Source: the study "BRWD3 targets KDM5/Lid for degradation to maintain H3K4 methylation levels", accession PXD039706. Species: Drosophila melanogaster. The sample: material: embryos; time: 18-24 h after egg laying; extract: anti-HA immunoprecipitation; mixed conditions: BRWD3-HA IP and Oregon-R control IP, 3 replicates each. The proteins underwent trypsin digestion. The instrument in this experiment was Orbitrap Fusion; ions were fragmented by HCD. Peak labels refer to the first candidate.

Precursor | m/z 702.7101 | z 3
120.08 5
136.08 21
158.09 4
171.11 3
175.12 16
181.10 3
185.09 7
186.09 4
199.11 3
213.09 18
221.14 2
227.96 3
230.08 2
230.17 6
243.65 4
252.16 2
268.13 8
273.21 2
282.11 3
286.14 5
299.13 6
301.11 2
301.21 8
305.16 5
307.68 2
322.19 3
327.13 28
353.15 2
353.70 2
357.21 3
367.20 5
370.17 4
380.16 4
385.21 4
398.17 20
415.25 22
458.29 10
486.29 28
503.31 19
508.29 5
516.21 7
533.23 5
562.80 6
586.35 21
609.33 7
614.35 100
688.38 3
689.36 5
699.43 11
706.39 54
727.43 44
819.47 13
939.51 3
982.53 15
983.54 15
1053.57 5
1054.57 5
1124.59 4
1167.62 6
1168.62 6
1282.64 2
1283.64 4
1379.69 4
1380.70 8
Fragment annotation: 120.08 (Imm-F), 136.08 (Imm-Y), 158.09 (y1-NH3+), 171.11 (internal-PT-CO), 175.12 (y1+), 181.10 (internal-PT-H2O), 185.09 (internal-PD-CO), 186.09 (internal-NA), 199.11 (internal-PT), 213.09 (internal-PD), 230.08 (internal-DN), 230.17 (whole tag), 268.13 (internal-PTS-H2O), 273.21 (a1+), 286.14 (internal-PTS), 301.11 (internal-DNA), 301.21 (b1+), 305.16 (y2-NH3+), 322.19 (y2+), 327.13 (internal-PDN), 353.70 (y6++), 385.21 (internal-PTSV), 398.17 (internal-PDNA), 415.25 (b2+), 458.29 (a3+), 486.29 (b3+), 508.29 (y4+), 586.35 (a4+), 609.33 (y5+), 614.35 (b4+), 688.38 (y6-H2O+), 689.36 (y6-NH3+), 699.43 (a5+), 706.39 (y6+), 727.43 (b5+), 819.47 (y7+), 939.51 (b7+), 982.53 (y8+), 983.54 (y8+ M+1), 1053.57 (parent++), 1124.59 (b9+), 1167.62 (y10+), 1168.62 (y10+ M+1), 1282.64 (y11+), 1283.64 (y11+ M+1), 1379.69 (y12+)
Leading candidate: (tmt)-ANAQIPDNAYLPTSVFR (99%)
Mods: a TMT 6/10/11-plex tag on the N-terminus; Molecular formula: C92[13C]4H149N24[15N]O28; Theoretical neutral mass: 2105.1108 Da; Share of listed intensity explained: 86%; Cleavages seen: 14 of 16; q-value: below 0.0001; Order not shown by the fragments: N8-A9, S14-V15